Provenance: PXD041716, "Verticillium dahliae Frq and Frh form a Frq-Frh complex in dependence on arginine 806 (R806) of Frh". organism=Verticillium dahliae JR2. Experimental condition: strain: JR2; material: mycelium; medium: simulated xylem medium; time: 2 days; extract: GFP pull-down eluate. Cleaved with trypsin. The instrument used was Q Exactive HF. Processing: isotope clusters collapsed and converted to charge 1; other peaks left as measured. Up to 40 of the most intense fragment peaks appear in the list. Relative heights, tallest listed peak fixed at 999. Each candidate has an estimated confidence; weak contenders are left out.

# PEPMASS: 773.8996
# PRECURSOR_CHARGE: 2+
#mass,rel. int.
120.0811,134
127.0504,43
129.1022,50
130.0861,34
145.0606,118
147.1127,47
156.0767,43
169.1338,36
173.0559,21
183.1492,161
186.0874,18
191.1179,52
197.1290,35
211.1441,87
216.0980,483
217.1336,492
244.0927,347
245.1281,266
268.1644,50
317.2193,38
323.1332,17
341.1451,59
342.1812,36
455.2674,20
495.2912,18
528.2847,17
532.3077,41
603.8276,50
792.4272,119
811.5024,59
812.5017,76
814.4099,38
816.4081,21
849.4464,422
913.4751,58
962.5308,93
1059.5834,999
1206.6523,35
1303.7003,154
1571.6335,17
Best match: [Carbamidomethyl]-DAPFPLGPYSQAVK - 0.80 / D[Carbamidomethyl]APFPLGPYSQAVK - 0.05
These differ only in where the modification sits.
Source protein: Uncharacterized protein (BJF96_g8525, A0A2J8BU03)
Position in protein: 11-24
Measured neutral mass: 1545.785 Da
Ions assigned (top candidate): y10 = 1059.58, internal PF-28 = 217.13, a2 = 216.10, y8 = 849.45, b2 = 244.09, internal PF = 245.13, internal PL-28 = 183.15, y12 = 1303.70, immonium F = 120.08, y7 = 792.43, a1 = 145.06, y9 = 962.53, internal PL = 211.14, b3 = 341.15, y11^2 = 603.83, y1-18 = 129.10, internal PLG = 268.16, y1 = 147.11, y5 = 532.31, y3 = 317.22, internal PFP = 342.18, y11 = 1206.65, y1-17 = 130.09, b1 = 173.06, internal PFPL = 455.27, b3-18 = 323.13, internal PLGPY = 528.28